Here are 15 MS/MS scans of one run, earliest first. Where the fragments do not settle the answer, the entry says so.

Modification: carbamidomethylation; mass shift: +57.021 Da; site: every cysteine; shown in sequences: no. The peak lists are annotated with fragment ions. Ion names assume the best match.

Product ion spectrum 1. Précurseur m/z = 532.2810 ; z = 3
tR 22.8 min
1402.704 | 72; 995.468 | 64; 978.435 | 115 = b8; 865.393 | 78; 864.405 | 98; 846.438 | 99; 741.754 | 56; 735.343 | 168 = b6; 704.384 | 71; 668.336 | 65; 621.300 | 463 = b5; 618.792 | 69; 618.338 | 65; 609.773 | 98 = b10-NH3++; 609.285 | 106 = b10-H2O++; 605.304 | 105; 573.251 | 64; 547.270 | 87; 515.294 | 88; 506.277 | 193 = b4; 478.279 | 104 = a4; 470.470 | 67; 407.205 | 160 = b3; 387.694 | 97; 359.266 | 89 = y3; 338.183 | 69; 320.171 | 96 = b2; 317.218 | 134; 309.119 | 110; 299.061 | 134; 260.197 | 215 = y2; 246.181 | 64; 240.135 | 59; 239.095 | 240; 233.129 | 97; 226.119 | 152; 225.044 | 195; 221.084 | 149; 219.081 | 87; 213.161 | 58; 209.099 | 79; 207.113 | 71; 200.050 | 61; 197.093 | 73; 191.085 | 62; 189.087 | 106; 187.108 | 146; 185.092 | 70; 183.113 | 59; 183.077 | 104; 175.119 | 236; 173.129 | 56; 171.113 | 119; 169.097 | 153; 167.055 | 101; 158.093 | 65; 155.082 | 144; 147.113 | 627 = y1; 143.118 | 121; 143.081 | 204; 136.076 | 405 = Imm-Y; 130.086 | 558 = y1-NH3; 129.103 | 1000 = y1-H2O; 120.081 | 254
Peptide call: RYSVDNENKEVLK via the M+1 peak
Conf.: 99%
Chemical formula: C68H112N20O24; Intensity explained: 46%; Measured neutral mass: 1593.821 Da (M+1 peak); Residues whose order the peaks leave open: R1-Y2, E7-N8, K9-E10

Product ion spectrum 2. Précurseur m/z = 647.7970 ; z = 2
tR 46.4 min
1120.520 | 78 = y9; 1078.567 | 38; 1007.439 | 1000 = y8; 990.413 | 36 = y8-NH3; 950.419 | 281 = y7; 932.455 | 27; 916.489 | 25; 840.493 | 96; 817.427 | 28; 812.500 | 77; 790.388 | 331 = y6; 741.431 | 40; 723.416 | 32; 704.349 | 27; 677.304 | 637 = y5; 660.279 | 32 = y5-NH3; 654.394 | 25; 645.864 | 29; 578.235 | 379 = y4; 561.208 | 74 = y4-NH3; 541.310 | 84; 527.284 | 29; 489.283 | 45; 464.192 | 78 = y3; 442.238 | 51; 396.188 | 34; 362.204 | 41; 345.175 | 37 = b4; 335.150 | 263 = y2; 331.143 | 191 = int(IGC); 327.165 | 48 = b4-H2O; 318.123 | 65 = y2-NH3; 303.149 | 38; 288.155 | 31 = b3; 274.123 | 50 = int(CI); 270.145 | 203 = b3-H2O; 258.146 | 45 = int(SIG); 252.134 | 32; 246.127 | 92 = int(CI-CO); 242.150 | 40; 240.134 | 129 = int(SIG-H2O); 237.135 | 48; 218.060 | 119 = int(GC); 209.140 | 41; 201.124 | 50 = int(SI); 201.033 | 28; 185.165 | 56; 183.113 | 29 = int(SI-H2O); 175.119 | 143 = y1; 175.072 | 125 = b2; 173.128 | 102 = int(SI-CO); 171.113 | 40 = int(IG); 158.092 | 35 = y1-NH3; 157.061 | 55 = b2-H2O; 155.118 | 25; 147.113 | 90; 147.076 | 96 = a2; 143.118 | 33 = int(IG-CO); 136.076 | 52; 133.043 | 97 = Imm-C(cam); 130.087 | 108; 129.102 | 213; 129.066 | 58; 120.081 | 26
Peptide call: SSIGCIVNECR
Conf.: 99%
Chemical formula: C50H87N17O19S2; Intensity explained: 76%; Measured neutral mass: 1293.579 Da; Residues whose order the peaks leave open: none

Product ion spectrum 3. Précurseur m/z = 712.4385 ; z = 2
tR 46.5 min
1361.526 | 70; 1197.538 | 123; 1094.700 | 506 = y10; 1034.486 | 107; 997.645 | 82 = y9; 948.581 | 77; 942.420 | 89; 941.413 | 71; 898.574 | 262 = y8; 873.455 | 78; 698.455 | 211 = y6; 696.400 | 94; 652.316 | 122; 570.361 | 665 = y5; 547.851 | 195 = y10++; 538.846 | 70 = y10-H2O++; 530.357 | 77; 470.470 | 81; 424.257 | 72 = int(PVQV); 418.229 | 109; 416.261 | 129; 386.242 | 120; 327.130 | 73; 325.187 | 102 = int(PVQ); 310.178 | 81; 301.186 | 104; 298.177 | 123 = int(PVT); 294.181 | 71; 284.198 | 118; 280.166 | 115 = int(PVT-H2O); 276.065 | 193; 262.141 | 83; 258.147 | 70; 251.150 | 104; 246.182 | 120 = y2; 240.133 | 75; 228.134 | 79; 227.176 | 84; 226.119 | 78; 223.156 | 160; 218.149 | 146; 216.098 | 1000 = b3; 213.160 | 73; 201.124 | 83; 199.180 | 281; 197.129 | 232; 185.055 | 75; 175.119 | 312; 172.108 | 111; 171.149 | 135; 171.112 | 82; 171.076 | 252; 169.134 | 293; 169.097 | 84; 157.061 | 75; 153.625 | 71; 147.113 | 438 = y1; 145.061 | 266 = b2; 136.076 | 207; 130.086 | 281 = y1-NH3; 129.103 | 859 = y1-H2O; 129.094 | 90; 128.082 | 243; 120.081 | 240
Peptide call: SGALPVTVKPVQVK via the M+1 peak
Conf.: 99%
Chemical formula: C65H115N17O18; Intensity explained: 48%; Measured neutral mass: 1422.862 Da (M+1 peak); Residues whose order the peaks leave open: S1-G2, T7-V8, P10-Q12

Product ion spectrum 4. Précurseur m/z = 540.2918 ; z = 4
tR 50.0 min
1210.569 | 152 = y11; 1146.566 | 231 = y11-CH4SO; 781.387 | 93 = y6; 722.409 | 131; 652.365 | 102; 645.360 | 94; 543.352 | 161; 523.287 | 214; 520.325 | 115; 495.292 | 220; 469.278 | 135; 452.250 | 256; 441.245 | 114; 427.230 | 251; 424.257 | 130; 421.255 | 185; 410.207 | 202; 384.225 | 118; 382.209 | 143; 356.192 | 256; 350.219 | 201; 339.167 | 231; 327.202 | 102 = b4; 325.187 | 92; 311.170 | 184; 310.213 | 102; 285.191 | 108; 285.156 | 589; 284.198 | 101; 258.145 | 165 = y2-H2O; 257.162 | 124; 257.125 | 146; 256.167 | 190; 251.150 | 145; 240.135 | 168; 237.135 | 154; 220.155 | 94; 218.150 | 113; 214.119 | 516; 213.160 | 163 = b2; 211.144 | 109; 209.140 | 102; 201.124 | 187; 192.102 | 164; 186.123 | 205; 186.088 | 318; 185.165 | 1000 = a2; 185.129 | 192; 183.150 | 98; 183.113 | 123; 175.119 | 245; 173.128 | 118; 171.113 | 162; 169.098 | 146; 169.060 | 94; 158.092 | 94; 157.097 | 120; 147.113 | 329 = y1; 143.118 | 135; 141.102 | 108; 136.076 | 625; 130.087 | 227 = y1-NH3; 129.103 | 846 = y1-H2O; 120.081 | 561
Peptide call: LVGGVAVIHVGAATETEM[Oxidation]KEK via the M+3 peak
Conf.: 80%
Not ruled out: something unlisted (confidence 20%)
Measured neutral mass: 2157.138 Da (M+3 peak)

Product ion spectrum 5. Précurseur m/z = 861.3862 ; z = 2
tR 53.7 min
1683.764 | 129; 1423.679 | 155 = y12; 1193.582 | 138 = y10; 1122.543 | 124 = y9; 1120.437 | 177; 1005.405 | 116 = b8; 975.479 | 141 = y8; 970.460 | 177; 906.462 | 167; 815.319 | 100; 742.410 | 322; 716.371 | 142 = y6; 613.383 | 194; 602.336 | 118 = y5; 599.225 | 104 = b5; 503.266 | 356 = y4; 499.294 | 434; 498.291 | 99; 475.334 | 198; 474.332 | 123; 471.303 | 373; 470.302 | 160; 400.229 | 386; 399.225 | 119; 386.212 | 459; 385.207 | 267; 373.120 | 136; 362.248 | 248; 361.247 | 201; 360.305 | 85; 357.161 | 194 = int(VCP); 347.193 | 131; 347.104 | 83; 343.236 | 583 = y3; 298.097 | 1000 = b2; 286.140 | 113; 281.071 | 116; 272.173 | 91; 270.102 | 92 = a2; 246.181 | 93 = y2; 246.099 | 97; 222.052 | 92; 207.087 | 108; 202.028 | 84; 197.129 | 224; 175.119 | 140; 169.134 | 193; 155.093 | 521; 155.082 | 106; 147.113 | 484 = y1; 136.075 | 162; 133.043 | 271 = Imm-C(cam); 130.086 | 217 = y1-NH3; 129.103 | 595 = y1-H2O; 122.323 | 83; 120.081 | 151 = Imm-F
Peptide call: HCTEAFCVNVCPVK via the M+1 peak
Conf.: 99%
Chemical formula: C72H113N21O22S3; Intensity explained: 42%; Measured neutral mass: 1720.758 Da (M+1 peak); Residues whose order the peaks leave open: H1-C2, T3-E4, C7-V8

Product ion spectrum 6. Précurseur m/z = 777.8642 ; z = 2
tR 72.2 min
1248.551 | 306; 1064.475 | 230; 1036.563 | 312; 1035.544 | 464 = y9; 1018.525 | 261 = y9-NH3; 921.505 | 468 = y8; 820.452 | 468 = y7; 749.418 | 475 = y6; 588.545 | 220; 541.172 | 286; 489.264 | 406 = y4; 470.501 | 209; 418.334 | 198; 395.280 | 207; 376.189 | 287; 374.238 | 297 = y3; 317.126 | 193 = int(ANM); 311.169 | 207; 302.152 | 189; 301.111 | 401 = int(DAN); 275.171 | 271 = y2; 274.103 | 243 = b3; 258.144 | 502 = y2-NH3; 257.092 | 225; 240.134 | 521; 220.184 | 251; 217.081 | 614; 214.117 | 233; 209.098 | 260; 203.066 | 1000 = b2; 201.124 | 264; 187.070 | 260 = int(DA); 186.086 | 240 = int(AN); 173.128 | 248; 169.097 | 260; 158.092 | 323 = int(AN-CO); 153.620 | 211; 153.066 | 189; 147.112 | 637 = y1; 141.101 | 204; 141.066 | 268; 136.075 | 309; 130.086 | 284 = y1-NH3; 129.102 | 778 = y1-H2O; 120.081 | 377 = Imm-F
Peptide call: SDANMNTAFLDVQK via the M+1 peak
Conf.: 85%
Not ruled out: SDAN[Deamidated]MNTAFLDVQK (confidence 15%)
The extra dalton could be deamidation or an isotope peak.
Chemical formula: C65H104N18O24S; Intensity explained: 55%; Measured neutral mass: 1553.714 Da (M+1 peak); Residues whose order the peaks leave open: S1-D2, N4-M5, F9-L10

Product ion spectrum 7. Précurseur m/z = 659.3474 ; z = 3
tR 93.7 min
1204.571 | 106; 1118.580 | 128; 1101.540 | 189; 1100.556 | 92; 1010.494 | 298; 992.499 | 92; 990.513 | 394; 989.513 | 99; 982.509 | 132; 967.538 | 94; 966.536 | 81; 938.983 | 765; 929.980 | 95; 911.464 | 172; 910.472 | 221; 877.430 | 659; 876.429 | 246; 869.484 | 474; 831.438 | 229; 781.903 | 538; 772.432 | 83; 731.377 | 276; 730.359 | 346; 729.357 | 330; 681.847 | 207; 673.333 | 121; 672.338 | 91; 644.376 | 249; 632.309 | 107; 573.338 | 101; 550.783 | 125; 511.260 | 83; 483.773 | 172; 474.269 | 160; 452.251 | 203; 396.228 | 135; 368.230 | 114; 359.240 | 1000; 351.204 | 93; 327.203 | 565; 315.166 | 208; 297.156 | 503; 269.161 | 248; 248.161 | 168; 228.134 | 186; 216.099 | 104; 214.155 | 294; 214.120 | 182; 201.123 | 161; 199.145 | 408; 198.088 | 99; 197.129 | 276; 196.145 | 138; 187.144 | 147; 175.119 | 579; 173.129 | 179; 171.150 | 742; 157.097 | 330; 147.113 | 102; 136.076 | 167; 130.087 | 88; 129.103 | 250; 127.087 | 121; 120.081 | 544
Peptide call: no peptide assigned
Measured neutral mass: 1975.020 Da

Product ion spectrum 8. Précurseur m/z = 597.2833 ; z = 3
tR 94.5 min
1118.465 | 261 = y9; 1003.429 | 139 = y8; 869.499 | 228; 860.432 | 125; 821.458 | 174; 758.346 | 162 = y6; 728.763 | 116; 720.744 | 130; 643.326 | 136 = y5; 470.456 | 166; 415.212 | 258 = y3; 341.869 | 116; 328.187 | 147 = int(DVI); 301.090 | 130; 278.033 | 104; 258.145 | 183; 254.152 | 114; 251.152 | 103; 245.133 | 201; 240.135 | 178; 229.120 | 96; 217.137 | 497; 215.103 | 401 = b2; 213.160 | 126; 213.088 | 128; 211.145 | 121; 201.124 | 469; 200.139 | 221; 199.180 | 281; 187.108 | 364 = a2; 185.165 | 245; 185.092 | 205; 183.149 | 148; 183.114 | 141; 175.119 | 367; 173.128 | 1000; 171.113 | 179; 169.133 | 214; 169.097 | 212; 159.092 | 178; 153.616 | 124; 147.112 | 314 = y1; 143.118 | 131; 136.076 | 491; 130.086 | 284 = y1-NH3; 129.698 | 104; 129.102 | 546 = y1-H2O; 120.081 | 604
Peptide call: VDVIMLDNMDVEHMK via the M+1 peak
Conf.: 98%
Chemical formula: C75H125N19O25S3; Intensity explained: 27%; Measured neutral mass: 1788.828 Da (M+1 peak); Residues whose order the peaks leave open: V1-D2, V3-L6, N8-M9, V11-E12, H13-M14

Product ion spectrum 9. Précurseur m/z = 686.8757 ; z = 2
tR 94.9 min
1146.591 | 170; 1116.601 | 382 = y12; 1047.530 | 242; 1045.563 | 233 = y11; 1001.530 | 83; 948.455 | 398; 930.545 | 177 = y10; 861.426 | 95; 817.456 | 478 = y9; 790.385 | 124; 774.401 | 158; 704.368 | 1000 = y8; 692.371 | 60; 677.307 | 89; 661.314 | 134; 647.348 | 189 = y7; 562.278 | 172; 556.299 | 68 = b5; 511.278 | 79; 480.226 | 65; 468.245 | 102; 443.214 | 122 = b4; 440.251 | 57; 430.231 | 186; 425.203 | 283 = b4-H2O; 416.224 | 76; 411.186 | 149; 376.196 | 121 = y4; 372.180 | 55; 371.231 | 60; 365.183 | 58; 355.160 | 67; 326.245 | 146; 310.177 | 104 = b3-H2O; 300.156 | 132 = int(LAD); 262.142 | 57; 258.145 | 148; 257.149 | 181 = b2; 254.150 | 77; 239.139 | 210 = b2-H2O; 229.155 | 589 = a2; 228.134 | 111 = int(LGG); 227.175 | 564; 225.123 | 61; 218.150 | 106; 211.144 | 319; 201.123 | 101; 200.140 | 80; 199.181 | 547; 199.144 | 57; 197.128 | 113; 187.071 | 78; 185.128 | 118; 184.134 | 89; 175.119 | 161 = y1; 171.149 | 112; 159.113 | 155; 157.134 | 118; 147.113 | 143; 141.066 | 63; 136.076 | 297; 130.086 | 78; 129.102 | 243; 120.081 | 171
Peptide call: E[Methyl]LADLLGGTIGGSR
Conf.: 90%
Chemical formula: C58H101N17O21; Intensity explained: 40%; Measured neutral mass: 1371.737 Da; Residues whose order the peaks leave open: E1-L2, G8-I10, G11-S13

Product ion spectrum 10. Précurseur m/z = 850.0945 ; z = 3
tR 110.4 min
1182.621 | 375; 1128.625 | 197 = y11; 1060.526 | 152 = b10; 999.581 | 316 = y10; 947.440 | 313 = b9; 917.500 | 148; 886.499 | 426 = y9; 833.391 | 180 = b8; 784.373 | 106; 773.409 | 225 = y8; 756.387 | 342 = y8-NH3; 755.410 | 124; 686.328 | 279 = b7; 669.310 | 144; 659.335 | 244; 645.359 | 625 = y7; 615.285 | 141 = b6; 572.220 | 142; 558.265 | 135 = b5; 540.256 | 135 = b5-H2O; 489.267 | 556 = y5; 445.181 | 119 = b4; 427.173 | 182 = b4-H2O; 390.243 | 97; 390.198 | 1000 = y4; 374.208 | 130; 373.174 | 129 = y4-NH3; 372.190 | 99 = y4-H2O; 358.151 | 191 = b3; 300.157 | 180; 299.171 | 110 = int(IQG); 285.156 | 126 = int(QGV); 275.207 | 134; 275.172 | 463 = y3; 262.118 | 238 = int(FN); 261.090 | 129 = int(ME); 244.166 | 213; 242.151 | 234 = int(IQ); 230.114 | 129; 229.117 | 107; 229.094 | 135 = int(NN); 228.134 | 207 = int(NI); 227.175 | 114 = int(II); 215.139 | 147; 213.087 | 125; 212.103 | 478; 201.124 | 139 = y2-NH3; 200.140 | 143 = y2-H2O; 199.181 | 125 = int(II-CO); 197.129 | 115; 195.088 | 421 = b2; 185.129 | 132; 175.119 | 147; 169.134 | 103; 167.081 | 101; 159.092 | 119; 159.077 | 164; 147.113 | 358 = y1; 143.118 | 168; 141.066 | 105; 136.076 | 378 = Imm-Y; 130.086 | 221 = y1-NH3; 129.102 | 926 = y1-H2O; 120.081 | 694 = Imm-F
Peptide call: GHYSIGAFNINNMEIIQGVVN[Deamidated]GAK via the M+1 peak
Conf.: 90%
Chemical formula: C112H175N31O35S; Intensity explained: 72%; Measured neutral mass: 2547.262 Da (M+1 peak); Residues whose order the peaks leave open: G1-H2, N11-M13, G18-V19, G22-A23

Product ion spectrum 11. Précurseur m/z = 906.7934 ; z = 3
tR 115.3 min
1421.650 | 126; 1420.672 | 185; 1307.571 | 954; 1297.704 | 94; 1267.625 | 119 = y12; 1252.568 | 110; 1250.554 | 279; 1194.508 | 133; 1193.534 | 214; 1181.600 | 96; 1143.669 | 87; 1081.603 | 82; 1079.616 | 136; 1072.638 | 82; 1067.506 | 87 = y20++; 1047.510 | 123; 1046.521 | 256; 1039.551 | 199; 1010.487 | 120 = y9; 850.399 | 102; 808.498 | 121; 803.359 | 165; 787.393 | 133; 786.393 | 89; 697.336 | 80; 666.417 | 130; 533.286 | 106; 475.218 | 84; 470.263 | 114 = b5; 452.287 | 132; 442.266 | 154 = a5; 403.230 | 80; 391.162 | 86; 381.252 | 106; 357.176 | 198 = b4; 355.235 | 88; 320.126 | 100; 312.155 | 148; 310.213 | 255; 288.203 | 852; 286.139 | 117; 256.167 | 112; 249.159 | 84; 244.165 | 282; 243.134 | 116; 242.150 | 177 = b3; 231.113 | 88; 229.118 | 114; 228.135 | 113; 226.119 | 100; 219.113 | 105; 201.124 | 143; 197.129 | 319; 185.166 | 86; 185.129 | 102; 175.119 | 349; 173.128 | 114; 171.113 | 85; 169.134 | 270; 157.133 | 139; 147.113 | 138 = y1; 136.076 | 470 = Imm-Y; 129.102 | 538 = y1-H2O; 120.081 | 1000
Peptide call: AGLDIIAITDHDTISGIDSALYQGEK via the M+2 peak
Conf.: 70%
Not ruled out: something unlisted (confidence 30%)
Measured neutral mass: 2717.358 Da (M+2 peak)

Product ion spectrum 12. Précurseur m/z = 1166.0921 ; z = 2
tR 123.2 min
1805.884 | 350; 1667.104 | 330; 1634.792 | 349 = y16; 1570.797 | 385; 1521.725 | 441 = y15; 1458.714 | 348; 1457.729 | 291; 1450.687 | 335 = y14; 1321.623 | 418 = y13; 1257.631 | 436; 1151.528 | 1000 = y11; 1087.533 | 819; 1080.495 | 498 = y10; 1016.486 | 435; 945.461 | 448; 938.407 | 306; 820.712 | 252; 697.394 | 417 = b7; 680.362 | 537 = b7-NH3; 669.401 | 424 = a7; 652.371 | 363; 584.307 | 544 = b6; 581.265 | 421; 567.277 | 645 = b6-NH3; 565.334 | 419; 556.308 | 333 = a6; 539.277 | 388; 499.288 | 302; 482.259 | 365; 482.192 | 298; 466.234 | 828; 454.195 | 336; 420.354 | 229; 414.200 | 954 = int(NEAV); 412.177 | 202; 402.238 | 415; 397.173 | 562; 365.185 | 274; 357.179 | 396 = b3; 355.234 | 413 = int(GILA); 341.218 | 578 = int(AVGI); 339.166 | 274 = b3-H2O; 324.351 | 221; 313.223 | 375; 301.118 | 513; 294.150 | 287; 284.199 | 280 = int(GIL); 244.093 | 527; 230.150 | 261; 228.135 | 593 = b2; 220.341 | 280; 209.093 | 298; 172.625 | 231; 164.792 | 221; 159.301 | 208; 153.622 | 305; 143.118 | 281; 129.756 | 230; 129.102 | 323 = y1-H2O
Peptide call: INEAVGILAEGIASAEDIDTAMK
Conf.: 90%
Chemical formula: C99H167N25O37S; Intensity explained: 41%; Measured neutral mass: 2330.170 Da; Residues whose order the peaks leave open: I1-N2, A4-G6, G11-I12, S14-K23

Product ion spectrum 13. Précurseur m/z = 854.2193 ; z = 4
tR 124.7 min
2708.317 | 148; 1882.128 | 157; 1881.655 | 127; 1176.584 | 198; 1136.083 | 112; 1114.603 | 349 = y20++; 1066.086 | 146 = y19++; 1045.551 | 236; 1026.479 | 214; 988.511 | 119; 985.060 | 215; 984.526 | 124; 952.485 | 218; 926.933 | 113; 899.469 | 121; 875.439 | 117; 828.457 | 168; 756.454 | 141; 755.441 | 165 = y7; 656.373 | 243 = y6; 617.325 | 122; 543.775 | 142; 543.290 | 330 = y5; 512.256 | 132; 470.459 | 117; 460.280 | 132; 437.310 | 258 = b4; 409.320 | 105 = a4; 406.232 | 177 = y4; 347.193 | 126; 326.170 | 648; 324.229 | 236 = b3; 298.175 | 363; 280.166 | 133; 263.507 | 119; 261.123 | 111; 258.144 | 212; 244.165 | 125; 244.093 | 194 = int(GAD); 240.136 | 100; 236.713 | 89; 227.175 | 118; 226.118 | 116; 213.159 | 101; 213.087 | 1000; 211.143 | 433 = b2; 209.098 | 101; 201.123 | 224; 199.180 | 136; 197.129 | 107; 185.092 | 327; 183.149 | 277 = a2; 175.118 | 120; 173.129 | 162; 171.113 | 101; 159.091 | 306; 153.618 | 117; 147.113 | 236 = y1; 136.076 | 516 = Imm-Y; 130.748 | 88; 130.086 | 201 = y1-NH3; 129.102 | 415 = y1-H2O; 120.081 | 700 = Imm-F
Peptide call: IPLILDNTFGTPYLVRPIEYGADVVIHSATK via the M+1 peak
Conf.: 85%
Not ruled out: something unlisted (confidence 15%)
Chemical formula: C159H250N38O45; Intensity explained: 37%; Measured neutral mass: 3412.848 Da (M+1 peak); Residues whose order the peaks leave open: I1-P2, L5-T11, Y13-V24, S28-T30

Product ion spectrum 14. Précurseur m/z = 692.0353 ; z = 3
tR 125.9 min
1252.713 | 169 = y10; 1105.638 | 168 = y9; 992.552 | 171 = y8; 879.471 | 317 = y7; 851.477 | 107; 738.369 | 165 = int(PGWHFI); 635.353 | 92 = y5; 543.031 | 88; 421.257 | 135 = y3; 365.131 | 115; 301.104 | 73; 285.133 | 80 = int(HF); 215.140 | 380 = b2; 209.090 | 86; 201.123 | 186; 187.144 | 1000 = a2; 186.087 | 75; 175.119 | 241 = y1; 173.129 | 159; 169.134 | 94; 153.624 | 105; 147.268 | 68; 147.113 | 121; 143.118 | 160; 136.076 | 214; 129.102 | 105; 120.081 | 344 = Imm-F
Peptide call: TLEPGWHFIIPFVDFVR via the M+1 peak
Conf.: 99%
Chemical formula: C103H145N23O23; Intensity explained: 65%; Measured neutral mass: 2073.084 Da (M+1 peak); Residues whose order the peaks leave open: T1-L2, E3-H7, P11-F12, V13-D14, F15-V16

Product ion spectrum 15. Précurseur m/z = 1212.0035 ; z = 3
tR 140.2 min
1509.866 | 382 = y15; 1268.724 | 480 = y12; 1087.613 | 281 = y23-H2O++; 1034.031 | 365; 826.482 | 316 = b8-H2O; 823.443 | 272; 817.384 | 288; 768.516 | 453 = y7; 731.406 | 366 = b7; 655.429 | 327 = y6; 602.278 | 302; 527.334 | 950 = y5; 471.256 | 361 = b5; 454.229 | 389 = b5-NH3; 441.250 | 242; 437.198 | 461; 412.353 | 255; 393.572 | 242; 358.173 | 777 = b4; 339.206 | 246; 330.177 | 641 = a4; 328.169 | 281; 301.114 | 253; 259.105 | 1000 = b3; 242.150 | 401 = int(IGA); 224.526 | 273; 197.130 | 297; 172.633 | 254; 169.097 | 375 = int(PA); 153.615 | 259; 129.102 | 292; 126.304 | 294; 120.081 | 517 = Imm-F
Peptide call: SGNVILFIDEIHTIIGAGAAEGAIDASNILKPALAR via the M+3 peak
Conf.: 90%
Chemical formula: C162H268N44O50; Intensity explained: 62%; Measured neutral mass: 3632.989 Da (M+3 peak); Residues whose order the peaks leave open: S1-N3, L6-F7, I8-E21, G22-I24, D25-I29, P32-R36

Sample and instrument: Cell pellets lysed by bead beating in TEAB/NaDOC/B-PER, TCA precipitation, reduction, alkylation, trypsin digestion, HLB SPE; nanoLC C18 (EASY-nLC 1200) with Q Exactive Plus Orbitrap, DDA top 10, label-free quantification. Sample conditions: organism: Clostridium kluyveri-dominated enrichment culture; material: cell pellet; medium: mineral medium. Protein digestion was performed with trypsin. Peptide fragmentation: HCD.